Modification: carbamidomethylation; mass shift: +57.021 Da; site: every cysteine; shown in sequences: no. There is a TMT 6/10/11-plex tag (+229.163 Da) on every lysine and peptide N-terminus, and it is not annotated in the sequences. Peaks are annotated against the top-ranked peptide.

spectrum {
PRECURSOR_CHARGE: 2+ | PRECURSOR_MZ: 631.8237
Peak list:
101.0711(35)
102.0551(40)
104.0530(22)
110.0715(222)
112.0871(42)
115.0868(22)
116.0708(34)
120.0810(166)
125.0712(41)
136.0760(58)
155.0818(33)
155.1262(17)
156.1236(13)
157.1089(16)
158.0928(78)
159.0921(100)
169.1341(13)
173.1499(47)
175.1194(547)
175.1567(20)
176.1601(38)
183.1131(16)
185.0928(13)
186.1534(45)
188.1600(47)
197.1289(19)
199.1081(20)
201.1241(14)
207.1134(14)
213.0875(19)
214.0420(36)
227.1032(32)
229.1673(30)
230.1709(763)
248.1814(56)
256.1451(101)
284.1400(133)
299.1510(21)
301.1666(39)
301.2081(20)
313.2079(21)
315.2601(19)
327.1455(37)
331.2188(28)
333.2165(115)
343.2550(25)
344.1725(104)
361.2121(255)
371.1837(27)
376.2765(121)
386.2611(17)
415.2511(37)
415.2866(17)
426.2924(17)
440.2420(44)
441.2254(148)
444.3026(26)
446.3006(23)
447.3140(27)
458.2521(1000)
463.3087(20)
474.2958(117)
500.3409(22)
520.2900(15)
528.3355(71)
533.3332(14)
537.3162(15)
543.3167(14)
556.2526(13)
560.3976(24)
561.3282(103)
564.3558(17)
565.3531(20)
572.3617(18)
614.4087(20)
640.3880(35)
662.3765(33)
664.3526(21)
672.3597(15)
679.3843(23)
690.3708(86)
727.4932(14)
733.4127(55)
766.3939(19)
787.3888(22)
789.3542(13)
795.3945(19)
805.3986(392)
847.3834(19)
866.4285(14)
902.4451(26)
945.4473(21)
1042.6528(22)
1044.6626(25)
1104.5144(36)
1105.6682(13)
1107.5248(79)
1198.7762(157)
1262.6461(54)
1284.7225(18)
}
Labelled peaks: y1 = 175.12; y3 = 458.25; y6 = 789.35; b1 = 361.21; b2 = 474.30; b3 = 561.33; b4 = 690.37; b5 = 805.40; b6 = 902.45; y1-H2O = 157.11; y1-NH3 = 158.09; y2-NH3 = 344.17; y3-H2O = 440.24; y3-NH3 = 441.23; y4-NH3 = 556.25; b3-H2O = 543.32; b4-H2O = 672.36; b5-H2O = 787.39; a1 = 333.22; a2 = 446.30; a3 = 533.33; a4 = 662.38; parent = 1262.65; int. LS-H2O = 183.11; int. DP-CO = 185.09; int. LS = 201.12; int. DP = 213.09; int. PW-CO = 256.15; int. PW = 284.14; imm. E = 102.06; imm. M = 104.05; imm. R-NH3 = 112.09; imm. W = 159.09; whole tag = 230.17
Proposed sequence: MLSEDPWR
Match probability: 99%
Mods: only the fixed ones
Calculated monoisotopic mass: 1261.6328 Da
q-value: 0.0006
Protein: Hepatocyte nuclear factor 1-beta (HNF1B, P35680)
Protein positions: 113-120
Organism: Homo sapiens
Neutral mass: 1261.633 Da

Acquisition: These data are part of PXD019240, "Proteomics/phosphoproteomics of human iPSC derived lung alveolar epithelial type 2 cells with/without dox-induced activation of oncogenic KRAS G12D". The sample was sourced from Homo sapiens. Sample details: strain: iPSC line with NKX2-1 GFP and SFTPC tdTomato reporters; material: iPSC-derived alveolar epithelial type 2 cells; genotype: doxycycline-inducible KRAS G12D in AAVS1; extract: whole proteome; tmt mix: doxycycline vs vehicle. Protein cleavage by trypsin. Instrument used: Q Exactive HF-X. Fragments with a clear isotope pattern were recalculated as singly charged ions.